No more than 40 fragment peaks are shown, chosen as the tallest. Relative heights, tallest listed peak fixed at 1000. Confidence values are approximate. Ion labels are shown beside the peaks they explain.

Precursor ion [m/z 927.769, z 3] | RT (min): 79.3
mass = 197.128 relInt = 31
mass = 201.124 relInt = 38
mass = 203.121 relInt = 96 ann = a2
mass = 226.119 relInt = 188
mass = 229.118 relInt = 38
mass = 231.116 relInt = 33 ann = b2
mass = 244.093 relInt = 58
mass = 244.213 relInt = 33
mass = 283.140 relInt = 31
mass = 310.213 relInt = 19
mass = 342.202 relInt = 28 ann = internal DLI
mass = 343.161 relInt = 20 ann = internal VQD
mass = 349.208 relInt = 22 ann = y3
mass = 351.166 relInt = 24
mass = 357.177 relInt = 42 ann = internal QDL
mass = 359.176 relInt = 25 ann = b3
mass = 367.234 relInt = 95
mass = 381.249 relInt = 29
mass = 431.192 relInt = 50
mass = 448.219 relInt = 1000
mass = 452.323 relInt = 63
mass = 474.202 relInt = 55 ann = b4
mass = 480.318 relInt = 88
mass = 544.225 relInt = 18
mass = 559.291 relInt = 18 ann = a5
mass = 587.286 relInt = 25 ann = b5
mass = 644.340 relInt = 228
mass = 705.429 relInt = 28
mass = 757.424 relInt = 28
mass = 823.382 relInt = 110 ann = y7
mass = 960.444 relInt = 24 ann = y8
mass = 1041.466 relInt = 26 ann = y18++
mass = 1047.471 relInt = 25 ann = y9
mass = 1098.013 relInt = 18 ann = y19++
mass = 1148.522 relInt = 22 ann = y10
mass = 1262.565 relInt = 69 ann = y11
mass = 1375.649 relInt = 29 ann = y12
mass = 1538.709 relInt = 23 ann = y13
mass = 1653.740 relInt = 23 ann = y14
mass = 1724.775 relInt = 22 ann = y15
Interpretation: MVQDLIDIEADYINTSHPDFDTTK
Posterior probability: 99%
Alternatives: none
Elemental formula: C121H185N29O44S; Bond coverage: 15 of 23; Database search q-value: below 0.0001; Protein match: Dynamin-like protein (EHI_052740, C4M3R5); Residues: 467-490; Protein's organism: Entamoeba histolytica; Order not fixed by the main ion series: M1-V2, D7-E9, P18-D21, T22-K24

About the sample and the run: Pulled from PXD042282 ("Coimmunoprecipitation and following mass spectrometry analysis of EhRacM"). Species: Entamoeba histolytica HM-1:IMSS. Sample details: strain: HM-1:IMSS; material: trophozoites; genotype: empty vector (pEhEx-HA mock); treatment: DSP crosslinking; medium: BIS medium; extract: anti-HA co-immunoprecipitation eluate. Proteolysis was carried out with trypsin. Data acquired on Orbitrap Fusion Lumos.